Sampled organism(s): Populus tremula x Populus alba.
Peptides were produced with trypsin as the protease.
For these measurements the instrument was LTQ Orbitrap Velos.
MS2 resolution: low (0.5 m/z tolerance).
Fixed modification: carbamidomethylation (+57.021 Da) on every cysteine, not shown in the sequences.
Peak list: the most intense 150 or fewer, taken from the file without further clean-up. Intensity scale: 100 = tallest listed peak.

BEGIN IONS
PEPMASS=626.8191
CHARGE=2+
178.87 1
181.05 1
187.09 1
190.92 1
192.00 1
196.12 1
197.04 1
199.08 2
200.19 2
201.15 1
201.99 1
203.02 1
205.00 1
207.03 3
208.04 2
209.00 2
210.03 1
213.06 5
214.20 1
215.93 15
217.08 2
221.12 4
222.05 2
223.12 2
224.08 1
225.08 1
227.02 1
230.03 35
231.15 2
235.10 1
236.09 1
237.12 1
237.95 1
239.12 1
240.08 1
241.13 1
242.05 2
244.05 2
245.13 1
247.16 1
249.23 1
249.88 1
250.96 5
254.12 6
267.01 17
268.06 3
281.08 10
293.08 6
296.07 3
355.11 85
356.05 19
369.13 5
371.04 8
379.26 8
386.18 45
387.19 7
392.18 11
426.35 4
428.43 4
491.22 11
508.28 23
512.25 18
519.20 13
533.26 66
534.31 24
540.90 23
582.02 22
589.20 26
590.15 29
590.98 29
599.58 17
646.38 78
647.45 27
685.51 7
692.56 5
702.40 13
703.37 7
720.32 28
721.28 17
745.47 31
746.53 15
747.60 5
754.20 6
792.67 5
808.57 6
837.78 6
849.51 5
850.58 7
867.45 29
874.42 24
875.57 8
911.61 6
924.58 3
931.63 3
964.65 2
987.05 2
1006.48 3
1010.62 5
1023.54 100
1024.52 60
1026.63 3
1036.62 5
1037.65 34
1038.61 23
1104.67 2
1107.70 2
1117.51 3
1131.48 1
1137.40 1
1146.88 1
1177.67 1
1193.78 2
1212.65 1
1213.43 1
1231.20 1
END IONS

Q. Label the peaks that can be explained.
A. 230.03 (y2 +PN); 386.18 (y3 +R); 533.26 (y4 +F); 646.38 (y5 +I); 745.47 (y6 +V); 874.42 (y7 +E); 1037.65 (y8 +Y); 519.20 (y8 2+); 379.26 (b3 +SQY); 508.28 (b4 +E); 720.32 (b6 +VI); 867.45 (b7 +F); 1023.54 (b8 +R); 512.25 (b8 2+); 213.06 (y2-NH3); 369.13 (y3-NH3); 199.08 (b2-NH3); 491.22 (b4-NH3); 589.20 (b5-H2O); 702.40 (b6-H2O); 849.51 (b7-H2O); 1006.48 (b8-NH3); 387.19 (y3 isotope); 534.31 (y4 isotope); 647.45 (y5 isotope); 746.53 (y6 isotope); 875.57 (y7 isotope); 1024.52 (b8 isotope); 1038.61 (y8 isotope)

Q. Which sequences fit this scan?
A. SQYEVIFRPN [99%]